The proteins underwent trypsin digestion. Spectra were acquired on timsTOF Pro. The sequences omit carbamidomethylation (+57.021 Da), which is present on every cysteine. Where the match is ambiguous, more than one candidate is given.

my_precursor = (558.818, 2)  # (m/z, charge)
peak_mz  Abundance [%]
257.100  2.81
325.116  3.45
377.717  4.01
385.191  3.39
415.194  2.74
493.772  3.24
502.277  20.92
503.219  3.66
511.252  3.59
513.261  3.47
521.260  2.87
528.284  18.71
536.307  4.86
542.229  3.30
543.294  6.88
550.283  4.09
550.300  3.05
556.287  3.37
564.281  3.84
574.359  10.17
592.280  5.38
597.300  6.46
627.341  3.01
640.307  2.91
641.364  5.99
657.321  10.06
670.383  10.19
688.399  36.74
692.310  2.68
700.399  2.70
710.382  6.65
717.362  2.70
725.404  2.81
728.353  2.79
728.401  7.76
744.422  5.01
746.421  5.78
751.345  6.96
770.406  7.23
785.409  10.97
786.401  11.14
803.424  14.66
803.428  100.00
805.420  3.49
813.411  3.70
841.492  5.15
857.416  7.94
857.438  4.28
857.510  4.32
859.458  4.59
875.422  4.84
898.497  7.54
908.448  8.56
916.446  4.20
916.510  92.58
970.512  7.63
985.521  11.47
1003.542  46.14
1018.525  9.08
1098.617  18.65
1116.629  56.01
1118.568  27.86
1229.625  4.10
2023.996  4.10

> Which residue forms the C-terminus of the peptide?
It is lysine (K).

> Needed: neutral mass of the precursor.
Taking the proton mass 1.00728 off the m/z and then multiplying by 2 gives 1115.621 Da.

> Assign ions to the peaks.
y(5)+ (574.36); y(6)+ (688.40); y(7)+ (803.42); y(8)+ (916.51); y(9)+ (1003.54); y(9)++ (502.28); b(7)+ (728.40); b(8)+ (841.49); b(9)+ (970.51); y(6)-H2O+ (670.38); y(7)-H2O+ (785.41); y(7)-NH3+ (786.40); y(8)-H2O+ (898.50); y(9)-H2O+ (985.52); b(7)-H2O+ (710.38); a(7)+ (700.40); prec-NH3++ (550.30); prec+ (1116.63); DNGK internal (415.19)

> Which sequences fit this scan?
LSIDNGKLEK
Estimated confidence: 0.99

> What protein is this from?
Uncharacterized protein (XAT740_LOCUS26409, A0A815A3L9, Adineta ricciae), residues 547 to 556 (shared; other genes: 2).

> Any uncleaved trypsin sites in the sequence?
1 altogether: after K7.

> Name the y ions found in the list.
y5, y6, y7, y8 and y9.